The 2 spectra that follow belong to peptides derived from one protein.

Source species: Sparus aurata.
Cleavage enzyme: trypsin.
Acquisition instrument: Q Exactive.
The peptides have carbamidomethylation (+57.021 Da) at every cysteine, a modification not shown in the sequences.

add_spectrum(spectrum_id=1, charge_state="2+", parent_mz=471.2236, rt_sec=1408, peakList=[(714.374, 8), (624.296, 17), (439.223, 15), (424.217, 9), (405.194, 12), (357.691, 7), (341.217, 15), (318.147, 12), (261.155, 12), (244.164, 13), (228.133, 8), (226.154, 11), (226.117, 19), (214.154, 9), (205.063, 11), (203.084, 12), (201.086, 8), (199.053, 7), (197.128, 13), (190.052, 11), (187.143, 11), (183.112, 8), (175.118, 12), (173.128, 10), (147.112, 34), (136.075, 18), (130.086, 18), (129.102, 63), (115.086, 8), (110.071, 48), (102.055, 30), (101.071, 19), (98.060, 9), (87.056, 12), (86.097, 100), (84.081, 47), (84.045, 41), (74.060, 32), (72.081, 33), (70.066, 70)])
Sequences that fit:
  M(+15.99)GIAEYNK	confident, 99%
Annotated peaks: L/I immonium 86.097; y1-H2O 129.102; K-NH3 immonium 84.081; E-H2O immonium 84.045; y1 147.112; E immonium 102.055; y1-NH3 130.086; Y immonium 136.075; y5 624.296; precursor-CH4SO(2+) 439.223; N immonium 87.056; b3 318.147; y2 261.155; b2 205.063; y3 424.217

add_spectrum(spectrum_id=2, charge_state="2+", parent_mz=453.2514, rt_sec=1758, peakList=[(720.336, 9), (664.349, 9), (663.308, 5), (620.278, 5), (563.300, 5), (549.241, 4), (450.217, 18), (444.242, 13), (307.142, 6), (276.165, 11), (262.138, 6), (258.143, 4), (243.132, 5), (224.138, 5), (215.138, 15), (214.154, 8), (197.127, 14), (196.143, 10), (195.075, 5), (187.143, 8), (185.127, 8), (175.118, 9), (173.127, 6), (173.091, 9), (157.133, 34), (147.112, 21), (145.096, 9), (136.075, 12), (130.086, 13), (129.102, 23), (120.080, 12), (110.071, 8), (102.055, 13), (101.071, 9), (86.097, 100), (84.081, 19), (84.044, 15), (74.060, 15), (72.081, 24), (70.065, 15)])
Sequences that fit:
  QLTLSTDK	confident, 99%
Annotated peaks: L/I immonium 86.097; y1-H2O 129.102; y1 147.112; K-NH3 immonium 84.081; y4 450.217; T immonium 74.060; Q-NH3 immonium 84.044; precursor-H2O(2+) 444.242; y1-NH3 130.086; y6 664.349; a1 101.071; a2 214.154; y2 262.138; y5 563.300; b2-H2O 224.138

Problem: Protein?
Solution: Isoleucine--tRNA ligase, cytoplasmic (IARS1, A0A671U5C9).

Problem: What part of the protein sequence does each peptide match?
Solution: MGIAEYNK (137-144), QLTLSTDK (904-911).

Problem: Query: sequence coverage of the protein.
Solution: covered=16; length=1294 residues; coverage=1%